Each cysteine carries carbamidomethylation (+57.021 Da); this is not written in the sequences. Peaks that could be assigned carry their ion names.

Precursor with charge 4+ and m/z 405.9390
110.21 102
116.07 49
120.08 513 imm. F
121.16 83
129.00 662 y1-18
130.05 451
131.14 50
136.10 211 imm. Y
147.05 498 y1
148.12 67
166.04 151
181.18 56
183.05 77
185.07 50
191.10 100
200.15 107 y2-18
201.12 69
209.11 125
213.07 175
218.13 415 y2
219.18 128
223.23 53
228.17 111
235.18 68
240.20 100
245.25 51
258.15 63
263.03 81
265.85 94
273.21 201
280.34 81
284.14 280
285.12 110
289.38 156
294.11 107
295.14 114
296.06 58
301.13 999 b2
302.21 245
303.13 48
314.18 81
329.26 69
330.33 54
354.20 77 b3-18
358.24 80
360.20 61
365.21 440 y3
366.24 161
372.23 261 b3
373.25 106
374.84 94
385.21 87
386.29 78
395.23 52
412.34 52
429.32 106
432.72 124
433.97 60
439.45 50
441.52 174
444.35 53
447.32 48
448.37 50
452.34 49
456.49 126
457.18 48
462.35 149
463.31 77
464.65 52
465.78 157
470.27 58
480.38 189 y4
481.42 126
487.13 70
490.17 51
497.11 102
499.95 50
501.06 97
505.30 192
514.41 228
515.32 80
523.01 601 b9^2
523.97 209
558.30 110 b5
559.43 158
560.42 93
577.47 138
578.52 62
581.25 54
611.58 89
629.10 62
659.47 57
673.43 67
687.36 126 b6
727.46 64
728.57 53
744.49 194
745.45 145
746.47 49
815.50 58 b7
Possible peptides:
  YHAGEEKNDPDFAK | 0.99
Mods: none
Chemical formula: C71H101N19O25
Explained intensity: 38%
Bond coverage: 10 of 13
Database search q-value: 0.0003
Protein match: Phosphoglycerate kinase (pgk, A9W5A7)
Order taken from the database: Y1-H2, G4-E5, N8-D9

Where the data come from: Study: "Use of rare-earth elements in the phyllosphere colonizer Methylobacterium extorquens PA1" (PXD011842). The material is from Methylorubrum extorquens PA1. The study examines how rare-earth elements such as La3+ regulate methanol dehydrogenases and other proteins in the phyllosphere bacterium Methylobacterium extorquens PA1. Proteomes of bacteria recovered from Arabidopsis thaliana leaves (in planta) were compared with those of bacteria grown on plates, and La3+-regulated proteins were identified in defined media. The proteins underwent trypsin digestion. Fragment spectra were generated by HCD and measured on Orbitrap Fusion. The fragment scans are low resolution (about ±0.5 m/z).